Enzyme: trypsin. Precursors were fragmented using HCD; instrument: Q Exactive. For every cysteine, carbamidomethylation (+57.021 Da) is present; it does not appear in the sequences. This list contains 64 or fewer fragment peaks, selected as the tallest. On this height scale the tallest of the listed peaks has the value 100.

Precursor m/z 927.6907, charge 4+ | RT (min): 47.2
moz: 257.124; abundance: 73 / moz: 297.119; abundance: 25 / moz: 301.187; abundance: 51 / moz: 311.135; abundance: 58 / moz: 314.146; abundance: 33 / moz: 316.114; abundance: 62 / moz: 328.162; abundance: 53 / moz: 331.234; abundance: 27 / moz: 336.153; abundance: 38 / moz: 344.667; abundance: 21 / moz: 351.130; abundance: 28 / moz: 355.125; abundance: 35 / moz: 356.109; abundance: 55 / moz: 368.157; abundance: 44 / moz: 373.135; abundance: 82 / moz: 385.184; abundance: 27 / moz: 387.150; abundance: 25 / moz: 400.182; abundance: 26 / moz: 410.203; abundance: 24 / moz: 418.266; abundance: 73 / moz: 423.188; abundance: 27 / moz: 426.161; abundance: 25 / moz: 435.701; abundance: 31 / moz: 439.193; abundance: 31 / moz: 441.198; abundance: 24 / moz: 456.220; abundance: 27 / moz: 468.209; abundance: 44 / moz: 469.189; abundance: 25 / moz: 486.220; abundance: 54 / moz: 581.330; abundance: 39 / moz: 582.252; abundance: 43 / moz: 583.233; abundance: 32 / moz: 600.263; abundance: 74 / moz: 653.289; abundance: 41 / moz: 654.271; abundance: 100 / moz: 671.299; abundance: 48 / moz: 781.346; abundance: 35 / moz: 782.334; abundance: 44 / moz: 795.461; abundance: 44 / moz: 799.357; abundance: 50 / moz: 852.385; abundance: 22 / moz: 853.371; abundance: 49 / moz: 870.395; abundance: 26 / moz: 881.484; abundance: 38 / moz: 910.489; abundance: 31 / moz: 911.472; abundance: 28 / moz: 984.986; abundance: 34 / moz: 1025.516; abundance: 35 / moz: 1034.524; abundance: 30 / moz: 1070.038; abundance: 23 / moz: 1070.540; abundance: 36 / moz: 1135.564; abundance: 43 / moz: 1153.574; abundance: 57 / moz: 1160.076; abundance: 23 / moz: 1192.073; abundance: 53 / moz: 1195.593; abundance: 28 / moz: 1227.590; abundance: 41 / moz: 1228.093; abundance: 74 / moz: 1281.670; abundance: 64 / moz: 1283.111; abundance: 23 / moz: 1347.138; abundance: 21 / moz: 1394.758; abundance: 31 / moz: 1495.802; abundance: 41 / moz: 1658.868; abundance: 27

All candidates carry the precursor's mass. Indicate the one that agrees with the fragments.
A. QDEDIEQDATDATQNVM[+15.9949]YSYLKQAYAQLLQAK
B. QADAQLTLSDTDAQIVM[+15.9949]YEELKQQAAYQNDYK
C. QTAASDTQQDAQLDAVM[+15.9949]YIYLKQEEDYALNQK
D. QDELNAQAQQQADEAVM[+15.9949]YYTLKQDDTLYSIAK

Answer: D
Match counts for b and y ions: 1 for A, 0 for B, 0 for C and 23 for D.

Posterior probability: 0.99
Peak labels:
mz,ion
257.124,int(QQ)
314.146,int(NAQ)
316.114,int(ADE)
328.162,int(QAQ)
331.234,y3+
355.125,b3-H2O+
356.109,b3-NH3+
373.135,b3+
385.184,int(QQQ)
387.150,int(ADEA)
418.266,y4+
456.220,int(QAQQ)
468.209,b4-H2O+
469.189,b4-NH3+
486.220,b4+
581.330,y5+
582.252,b5-H2O+
583.233,b5-NH3+
600.263,b5+
653.289,b6-H2O+
654.271,b6-NH3+
671.299,b6+
781.346,b7-H2O+
782.334,b7-NH3+
795.461,y7+
799.357,b7+
852.385,b8-H2O+
853.371,b8-NH3+
870.395,b8+
910.489,y8+
911.472,y15++
984.986,y16++
1025.516,y9+
1034.524,y17++
1070.038,y18++
1070.540,y18++ M+1
1135.564,y10-H2O+
1153.574,y10+
1160.076,y20-CH4SO++
1192.073,y20++
1195.593,y21-CH4SO++
1227.590,y21++
1228.093,y21++ M+1
1281.670,y11+
1283.111,y22-NH3++
1347.138,y23-NH3++
1394.758,y12+
1495.802,y13+
1658.868,y14+